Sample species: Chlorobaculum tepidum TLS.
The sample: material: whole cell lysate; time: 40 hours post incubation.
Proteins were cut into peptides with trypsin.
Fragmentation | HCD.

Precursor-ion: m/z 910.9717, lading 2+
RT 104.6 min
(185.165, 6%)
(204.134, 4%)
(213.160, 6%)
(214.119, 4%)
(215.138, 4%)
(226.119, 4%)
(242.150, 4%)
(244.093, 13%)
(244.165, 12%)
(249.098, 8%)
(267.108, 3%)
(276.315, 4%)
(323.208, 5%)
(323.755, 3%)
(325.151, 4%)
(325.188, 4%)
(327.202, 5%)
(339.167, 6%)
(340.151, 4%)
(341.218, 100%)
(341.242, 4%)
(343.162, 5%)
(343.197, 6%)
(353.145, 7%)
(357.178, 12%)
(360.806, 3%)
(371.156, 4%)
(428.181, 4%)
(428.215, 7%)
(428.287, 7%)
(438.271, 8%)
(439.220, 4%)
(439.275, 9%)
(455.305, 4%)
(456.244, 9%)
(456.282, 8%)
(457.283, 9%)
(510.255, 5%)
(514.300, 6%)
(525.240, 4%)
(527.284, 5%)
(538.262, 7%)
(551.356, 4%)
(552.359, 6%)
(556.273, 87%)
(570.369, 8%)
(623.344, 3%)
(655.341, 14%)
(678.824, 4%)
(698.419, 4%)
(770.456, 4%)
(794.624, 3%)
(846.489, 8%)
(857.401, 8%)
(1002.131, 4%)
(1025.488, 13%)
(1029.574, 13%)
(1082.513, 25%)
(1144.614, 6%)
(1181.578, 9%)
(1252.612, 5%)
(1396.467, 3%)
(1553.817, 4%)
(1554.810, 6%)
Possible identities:
#1 IVNELAVGPASDVPN[Ammonia-loss]GTGK	medium
Precursor neutral mass: 1819.929 Da
Marked peaks:
m/z 204.134: y2
m/z 556.273: y6
m/z 655.341: y7
m/z 857.401: y9
m/z 1025.488: y11
m/z 1082.513: y12
m/z 1181.578: y13
m/z 1252.612: y14
m/z 213.160: b2
m/z 327.202: b3
m/z 456.244: b4
m/z 538.262: y6-18
m/z 439.220: b4-17
m/z 623.344: b6-17
m/z 185.165: a2
m/z 226.119: internal GPA
m/z 325.151: internal VNE-18
m/z 325.188: internal AVGP
m/z 339.167: internal NEL-18
m/z 341.218: internal LAVG
m/z 343.162: internal VNE
m/z 353.145: internal PN[Ammonia-loss]GT
m/z 357.178: internal NEL
m/z 371.156: internal PASD
m/z 428.215: internal NELA